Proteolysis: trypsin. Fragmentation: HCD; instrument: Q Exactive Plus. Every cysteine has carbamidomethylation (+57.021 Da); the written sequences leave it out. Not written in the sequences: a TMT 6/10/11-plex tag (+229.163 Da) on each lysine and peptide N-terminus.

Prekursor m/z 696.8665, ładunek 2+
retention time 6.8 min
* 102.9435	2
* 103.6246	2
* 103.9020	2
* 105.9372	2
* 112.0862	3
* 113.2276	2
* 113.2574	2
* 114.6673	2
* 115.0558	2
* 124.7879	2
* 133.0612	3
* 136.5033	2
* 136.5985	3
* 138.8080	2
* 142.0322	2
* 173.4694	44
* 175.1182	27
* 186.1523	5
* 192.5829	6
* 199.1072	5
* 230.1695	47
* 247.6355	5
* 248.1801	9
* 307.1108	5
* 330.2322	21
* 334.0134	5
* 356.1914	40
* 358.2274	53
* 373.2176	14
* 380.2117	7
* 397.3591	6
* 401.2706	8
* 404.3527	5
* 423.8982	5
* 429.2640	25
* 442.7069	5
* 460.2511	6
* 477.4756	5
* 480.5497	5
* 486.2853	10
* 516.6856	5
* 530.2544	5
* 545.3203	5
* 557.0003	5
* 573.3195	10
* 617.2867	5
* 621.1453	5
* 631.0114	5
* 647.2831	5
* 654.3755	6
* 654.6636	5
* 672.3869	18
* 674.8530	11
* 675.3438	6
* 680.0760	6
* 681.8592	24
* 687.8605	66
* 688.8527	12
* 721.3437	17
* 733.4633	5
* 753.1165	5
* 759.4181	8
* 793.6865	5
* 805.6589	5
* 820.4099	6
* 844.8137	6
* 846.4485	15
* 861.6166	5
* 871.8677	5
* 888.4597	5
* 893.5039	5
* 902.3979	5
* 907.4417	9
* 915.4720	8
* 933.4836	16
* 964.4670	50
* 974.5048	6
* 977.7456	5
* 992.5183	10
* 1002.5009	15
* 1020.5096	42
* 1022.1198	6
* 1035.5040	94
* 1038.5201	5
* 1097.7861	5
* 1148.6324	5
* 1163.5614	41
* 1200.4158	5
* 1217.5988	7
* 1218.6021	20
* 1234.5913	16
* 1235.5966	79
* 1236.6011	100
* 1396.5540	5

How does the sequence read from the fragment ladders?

Precursor: m/z 696.8665; charge: 2+; neutral mass: 1391.718 Da.

The y-ion series, read from the C-terminus, with a start of 19.018 (water plus a proton):
y1 175.1182: +156.1004 = R
y3 373.2176: +198.0994 = a gap that could be P + T
y4 460.2511: +87.0335 = S
y? 721.3437: +261.0926 = a gap that could be C(+57.02) + T, or F + N, or M(+15.99) + N
y? 820.4099: +99.0662 = V
y? 907.4417: +87.0318 = S
y? 964.4670: +57.0253 = G
y? 1035.5040: +71.0370 = A
Subtract the last y ion from the whole peptide (MH+): 357.22 = Q with the terminal +229.16

The b series is read from the N-terminus and starts from a proton (1.007):
b1 358.2274: +357.2201 = Q with the terminal +229.16
b2 429.2640: +71.0366 = A
b3 486.2853: +57.0213 = G
b4 573.3195: +87.0342 = S
b5 672.3869: +99.0674 = V
b6 759.4181: +87.0312 = S
b7 846.4485: +87.0304 = S
b8 933.4836: +87.0351 = S
b9 1020.5096: +87.0260 = S
b11 1218.6021: +198.0925 = a gap that could be P + T
From the final b ion to the full peptide (MH+, water subtracted): 156.11 = R

Partial sequence: QAGSVSSSS<gap 198.0925>R.

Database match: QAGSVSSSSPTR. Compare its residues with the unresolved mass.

198.0925 = PT (calculated 198.100)
Peptide mass: 1391.721 Da (calculated).

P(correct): 99%
Identified fragments: 112.09: imm. R-NH3; 175.12: y1; 199.11: int PT; 230.17: intact tag; 330.23: a1; 356.19: y3-NH3; 358.23: b1; 373.22: y3; 401.27: a2; 429.26: b2; 460.25: y4; 486.29: b3; 530.25: y5-NH3; 545.32: a4; 573.32: b4; 617.29: y6-NH3; 654.38: b5-H2O; 672.39: b5; 687.86: prec-H2O++; 721.34: y7; 759.42: b6; 820.41: y8; 846.45: b7; 907.44: y9; 915.47: b8-H2O; 933.48: b8; 964.47: y10; 992.52: a9; 1002.50: b9-H2O; 1020.51: b9; 1035.50: y11; 1218.60: b11